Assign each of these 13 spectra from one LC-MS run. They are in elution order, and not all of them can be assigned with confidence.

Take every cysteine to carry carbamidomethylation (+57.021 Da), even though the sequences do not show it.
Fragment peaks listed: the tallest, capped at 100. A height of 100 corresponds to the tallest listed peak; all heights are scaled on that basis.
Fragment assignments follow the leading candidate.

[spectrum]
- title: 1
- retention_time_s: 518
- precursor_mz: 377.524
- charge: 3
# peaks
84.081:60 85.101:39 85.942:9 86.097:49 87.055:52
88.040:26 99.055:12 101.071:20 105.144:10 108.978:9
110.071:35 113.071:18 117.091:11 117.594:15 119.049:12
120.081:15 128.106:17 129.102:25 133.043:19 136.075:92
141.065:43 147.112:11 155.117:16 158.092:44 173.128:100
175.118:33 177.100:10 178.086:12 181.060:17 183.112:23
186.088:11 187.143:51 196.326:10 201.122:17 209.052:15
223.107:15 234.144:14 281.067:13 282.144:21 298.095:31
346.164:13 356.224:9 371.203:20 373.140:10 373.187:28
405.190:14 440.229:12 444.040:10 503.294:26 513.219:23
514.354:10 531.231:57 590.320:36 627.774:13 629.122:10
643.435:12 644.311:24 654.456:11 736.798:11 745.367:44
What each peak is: 147.112 [y1], 234.144 [y2], 371.203 [y3], 531.231 [y4], 644.311 [y5], 745.367 [y6], 373.187 [y6^2+], 186.088 [b2], 129.102 [y1-H2O], 177.100 [y3-H2O^2+], 513.219 [y4-H2O], 87.055 [a1], 158.092 [a2], 84.081 [imm. K-NH3], 86.097 [imm. L/I], 110.071 [imm. H], 133.043 [imm. C(cam)]
Sequence: NATVTICHSK
Est. probability: 99%
Bonds covered: 7 of 9

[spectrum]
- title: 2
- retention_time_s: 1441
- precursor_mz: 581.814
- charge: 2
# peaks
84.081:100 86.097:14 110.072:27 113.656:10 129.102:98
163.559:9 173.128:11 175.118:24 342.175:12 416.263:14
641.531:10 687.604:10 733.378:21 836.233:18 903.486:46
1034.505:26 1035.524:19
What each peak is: 175.118 [y1], 416.263 [y3], 733.378 [y6], 903.486 [y8], 84.081 [imm. K-NH3], 86.097 [imm. L/I]
Sequence: KMGLSTEQIR
Est. probability: 90%
Bonds covered: 4 of 9

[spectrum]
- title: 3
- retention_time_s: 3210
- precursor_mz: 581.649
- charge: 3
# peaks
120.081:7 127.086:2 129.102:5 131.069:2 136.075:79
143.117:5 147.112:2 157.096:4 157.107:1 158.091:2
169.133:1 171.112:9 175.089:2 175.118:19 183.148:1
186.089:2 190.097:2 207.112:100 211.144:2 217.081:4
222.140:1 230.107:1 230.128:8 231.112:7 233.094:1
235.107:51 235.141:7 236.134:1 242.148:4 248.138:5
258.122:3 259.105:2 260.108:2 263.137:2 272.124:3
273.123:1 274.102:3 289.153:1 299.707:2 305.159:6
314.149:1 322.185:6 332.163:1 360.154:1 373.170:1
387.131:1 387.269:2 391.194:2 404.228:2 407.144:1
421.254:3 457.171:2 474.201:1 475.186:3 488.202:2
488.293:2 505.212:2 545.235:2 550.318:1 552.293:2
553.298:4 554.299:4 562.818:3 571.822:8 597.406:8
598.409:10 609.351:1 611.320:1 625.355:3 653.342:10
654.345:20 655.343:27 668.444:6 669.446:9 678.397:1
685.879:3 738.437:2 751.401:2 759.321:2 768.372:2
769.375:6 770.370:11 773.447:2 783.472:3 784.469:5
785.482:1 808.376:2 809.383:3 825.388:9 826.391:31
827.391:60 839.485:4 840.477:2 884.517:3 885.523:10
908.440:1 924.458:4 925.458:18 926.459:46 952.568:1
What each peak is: 147.112 [y1], 488.293 [y4], 625.355 [y5], 738.437 [y6], 839.485 [y7], 952.568 [y8], 550.318 [y9^2+], 685.879 [y12^2+], 751.401 [y13^2+], 171.112 [b2], 242.148 [b3], 129.102 [y1-H2O], 236.134 [y4-NH3^2+], 143.117 [a2], 120.081 [imm. F]
Sequence: VAAMGVDFLTIHANRK
Est. probability: 90%
Bonds covered: 10 of 15
Probable co-eluting peptide: QFTDAPILVR (2+, m/z 580.32): 175.118 [y1], 387.269 [y3], 597.406 [y5], 668.444 [y6], 783.472 [y7], 884.517 [y8]

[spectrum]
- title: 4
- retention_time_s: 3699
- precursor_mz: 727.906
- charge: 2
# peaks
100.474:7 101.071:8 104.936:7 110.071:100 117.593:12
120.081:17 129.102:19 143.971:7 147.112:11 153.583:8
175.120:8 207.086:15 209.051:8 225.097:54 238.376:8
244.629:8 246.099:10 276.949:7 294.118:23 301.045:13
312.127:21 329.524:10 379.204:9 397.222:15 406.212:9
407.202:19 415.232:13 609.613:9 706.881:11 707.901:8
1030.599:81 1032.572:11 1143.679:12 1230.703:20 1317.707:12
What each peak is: 175.120 [y1], 1030.599 [y10], 1143.679 [y11], 1230.703 [y12], 225.097 [b2], 312.127 [b3], 207.086 [b2-H2O], 294.118 [b3-H2O], 407.202 [b4-H2O], 415.232 [internal PVFA], 110.071 [imm. H], 120.081 [imm. F]
Sequence: HSSIPVFAIGGITR
Est. probability: 90%
Bonds covered: 4 of 13

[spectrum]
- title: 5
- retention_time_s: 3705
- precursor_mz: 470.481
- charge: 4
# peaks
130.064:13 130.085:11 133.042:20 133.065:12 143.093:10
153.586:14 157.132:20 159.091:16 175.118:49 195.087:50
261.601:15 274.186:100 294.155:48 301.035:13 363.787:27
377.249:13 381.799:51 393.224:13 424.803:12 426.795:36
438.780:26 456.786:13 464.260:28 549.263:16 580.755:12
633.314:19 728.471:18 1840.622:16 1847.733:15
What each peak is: 175.118 [y1], 274.186 [y2], 195.087 [b2], 294.155 [b3], 393.224 [b4], 464.260 [b5], 133.042 [imm. C(cam)], 159.091 [imm. W]
Sequence: GHVVACPWHDLAFDVR
Est. probability: 90%
Bonds covered: 6 of 15

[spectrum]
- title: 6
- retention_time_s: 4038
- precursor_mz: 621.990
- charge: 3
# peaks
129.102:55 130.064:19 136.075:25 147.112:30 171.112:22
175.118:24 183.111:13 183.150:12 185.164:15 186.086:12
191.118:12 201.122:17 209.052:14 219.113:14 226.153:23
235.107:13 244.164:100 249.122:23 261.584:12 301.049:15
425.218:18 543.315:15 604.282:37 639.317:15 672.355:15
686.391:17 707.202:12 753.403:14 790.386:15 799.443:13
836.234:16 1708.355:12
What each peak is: 147.112 [y1], 244.164 [y2], 543.315 [y5], 672.355 [y6], 790.386 [b8], 753.403 [b15^2+], 129.102 [y1-H2O], 226.153 [y2-H2O], 604.282 [b6-H2O], 201.122 [a2]
Sequence: EVAAHNPALAAFELADPK
Est. probability: 90%
Bonds covered: 6 of 17

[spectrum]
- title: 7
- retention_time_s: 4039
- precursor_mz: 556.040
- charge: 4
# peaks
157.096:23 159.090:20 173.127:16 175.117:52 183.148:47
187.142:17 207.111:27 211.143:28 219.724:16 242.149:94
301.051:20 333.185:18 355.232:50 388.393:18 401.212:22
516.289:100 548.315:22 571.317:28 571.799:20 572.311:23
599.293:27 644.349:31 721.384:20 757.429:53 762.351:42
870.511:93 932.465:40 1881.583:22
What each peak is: 175.117 [y1], 333.185 [y3], 599.293 [y5], 762.351 [y6], 932.465 [y8], 571.799 [y10^2+], 721.384 [b14-H2O^2+]
Sequence: YGDVHPILPSPLGLYHEGTR
Est. probability: 90%
Bonds covered: 6 of 19
Probable co-eluting peptide: LQLLQPFPR (2+, m/z 556.33): 242.149 [b2], 355.232 [b3], 516.289 [y4], 644.349 [y5], 757.429 [y6], 870.511 [y7]

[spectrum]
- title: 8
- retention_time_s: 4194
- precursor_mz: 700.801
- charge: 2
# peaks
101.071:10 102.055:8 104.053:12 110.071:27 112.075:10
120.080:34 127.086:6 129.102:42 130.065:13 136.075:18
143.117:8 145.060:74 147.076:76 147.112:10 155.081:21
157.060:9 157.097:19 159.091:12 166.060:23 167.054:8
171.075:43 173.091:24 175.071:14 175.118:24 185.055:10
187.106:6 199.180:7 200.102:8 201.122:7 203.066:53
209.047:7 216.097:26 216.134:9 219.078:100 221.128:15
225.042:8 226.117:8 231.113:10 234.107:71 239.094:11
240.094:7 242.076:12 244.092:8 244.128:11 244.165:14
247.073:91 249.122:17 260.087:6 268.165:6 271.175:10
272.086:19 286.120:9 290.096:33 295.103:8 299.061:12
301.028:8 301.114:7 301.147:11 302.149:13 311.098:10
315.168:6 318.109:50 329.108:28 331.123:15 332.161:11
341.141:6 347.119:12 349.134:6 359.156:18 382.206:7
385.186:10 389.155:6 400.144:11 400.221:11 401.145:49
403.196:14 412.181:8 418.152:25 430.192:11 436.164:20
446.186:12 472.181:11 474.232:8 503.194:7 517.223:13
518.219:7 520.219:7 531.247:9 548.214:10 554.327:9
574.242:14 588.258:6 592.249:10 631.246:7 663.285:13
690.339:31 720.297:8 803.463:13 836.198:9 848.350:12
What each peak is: 147.076 [y2], 234.107 [y3], 349.134 [y4], 436.164 [y5], 592.249 [y7], 663.285 [y8], 247.073 [b2], 318.109 [b3], 216.097 [y3-H2O], 331.123 [y4-H2O], 418.152 [y5-H2O], 517.223 [y6-H2O], 574.242 [y7-H2O], 401.145 [b4-H2O], 548.214 [b5-H2O], 720.297 [b7-H2O], 848.350 [b9-H2O], 219.078 [a2], 200.102 [internal AAG], 226.117 [internal TAA-H2O], 242.076 [internal DSG-H2O], 244.128 [internal TAA], 260.087 [internal DSG], 272.086 [internal SDS-H2O], 290.096 [internal SDS], 301.147 [internal TAAG], 347.119 [internal SDSG], 359.156 [internal GVSD], 104.053 [imm. M], 120.080 [imm. F]
Sequence: DMATFTAAGVSDSGA
Est. probability: 99%
Bonds covered: 8 of 14

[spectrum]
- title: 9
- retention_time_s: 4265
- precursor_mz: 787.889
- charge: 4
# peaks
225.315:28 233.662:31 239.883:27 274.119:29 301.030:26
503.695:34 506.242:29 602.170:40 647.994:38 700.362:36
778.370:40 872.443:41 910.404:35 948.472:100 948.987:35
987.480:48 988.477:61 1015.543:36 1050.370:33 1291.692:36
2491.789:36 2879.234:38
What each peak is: 778.370 [y6], 948.472 [y8], 910.404 [b8]
Sequence: KTASYETELMVPHRDPITMAVCQEITK
Est. probability: 60%

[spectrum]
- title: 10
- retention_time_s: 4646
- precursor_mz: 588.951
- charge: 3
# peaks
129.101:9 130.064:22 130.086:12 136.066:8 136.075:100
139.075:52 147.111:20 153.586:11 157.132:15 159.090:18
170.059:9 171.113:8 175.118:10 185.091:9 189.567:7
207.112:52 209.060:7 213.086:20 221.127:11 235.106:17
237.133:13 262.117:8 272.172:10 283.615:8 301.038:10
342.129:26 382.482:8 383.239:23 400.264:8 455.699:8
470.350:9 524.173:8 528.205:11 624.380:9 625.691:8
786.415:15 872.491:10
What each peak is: 147.111 [y1], 383.239 [y3], 624.380 [y5], 872.491 [y7], 235.106 [b2], 129.101 [y1-H2O], 130.086 [y1-NH3], 207.112 [a2], 185.091 [internal PD-CO], 213.086 [internal PD], 237.133 [internal HV], 342.129 [internal PDE], 528.205 [internal PDEW], 136.075 [imm. Y], 159.090 [imm. W]
Sequence: YAPDEWMTFQIHVK
Est. probability: 90%
Bonds covered: 5 of 13

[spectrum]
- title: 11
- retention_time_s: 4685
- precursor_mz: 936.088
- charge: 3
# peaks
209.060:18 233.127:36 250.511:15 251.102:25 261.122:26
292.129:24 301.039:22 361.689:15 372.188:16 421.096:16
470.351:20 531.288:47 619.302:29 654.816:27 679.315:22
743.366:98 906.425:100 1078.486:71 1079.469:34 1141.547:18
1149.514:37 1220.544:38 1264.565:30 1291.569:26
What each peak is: 531.288 [y4], 743.366 [y6], 372.188 [y6^2+], 906.425 [y7], 1078.486 [y9], 1149.514 [y10], 1220.544 [y11], 1291.569 [y12], 251.102 [a2], 233.127 [internal PY-CO], 261.122 [internal PY], 292.129 [internal YQ], 679.315 [internal PYFDR]
Sequence: YDPYFDRPGLYQAAAGDYPDNLER
Est. probability: 90%
Bonds covered: 7 of 23

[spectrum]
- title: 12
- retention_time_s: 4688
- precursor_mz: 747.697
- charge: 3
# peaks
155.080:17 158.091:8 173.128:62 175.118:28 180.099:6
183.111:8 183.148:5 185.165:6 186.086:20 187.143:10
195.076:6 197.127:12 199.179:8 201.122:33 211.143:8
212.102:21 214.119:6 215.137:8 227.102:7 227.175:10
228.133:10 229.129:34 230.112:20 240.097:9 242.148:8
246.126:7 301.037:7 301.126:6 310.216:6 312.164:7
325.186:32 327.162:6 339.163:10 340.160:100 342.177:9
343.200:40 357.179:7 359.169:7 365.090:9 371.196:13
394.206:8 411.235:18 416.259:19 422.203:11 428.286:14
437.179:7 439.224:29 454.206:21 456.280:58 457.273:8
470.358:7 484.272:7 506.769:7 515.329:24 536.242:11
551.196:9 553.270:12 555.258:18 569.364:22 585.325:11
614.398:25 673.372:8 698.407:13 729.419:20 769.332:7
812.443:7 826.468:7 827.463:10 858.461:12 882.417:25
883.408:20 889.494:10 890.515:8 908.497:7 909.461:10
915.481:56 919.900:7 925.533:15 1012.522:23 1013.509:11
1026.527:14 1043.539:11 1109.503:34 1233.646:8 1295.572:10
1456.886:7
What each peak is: 175.118 [y1], 416.259 [y4], 515.329 [y5], 614.398 [y6], 729.419 [y7], 858.461 [y8], 915.481 [y9], 1043.539 [y10], 769.332 [b6], 882.417 [b7], 158.091 [y1-NH3], 1026.527 [y10-NH3], 228.133 [internal VAG], 242.148 [internal AGI], 359.169 [internal LMN]
Sequence: KFFGECLMNAQGEDVVAGIR
Est. probability: 99%
Bonds covered: 10 of 19

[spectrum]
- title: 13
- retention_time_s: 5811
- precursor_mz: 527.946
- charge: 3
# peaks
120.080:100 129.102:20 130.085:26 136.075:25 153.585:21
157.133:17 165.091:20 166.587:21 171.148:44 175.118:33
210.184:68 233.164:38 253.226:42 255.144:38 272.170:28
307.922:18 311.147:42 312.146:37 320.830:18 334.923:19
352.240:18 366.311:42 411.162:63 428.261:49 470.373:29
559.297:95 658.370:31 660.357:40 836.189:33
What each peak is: 175.118 [y1], 272.170 [y2], 428.261 [y4], 559.297 [y5], 658.370 [y6], 255.144 [y2-NH3], 233.164 [a2], 120.080 [imm. F]
Sequence: FITMFGNIVMGVPR
Est. probability: 90%
Bonds covered: 5 of 13

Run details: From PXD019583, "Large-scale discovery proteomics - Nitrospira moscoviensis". In terms of species, the sample is from Nitrospira moscoviensis. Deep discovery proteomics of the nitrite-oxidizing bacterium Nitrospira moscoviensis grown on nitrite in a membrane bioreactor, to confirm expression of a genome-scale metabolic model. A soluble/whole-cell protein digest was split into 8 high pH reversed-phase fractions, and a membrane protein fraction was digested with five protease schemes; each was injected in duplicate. Sample details: run type: fraction series; strain: M-1; genome: NZ_CP011801.1; material: cells; medium: NOB mineral salts medium with nitrite; setting: membrane bioreactor, steady state; extract: soluble protein fraction, high pH reversed-phase fractionated; fraction: high pH fraction 8. For digestion, trypsin was used. For these measurements the instrument was Q Exactive.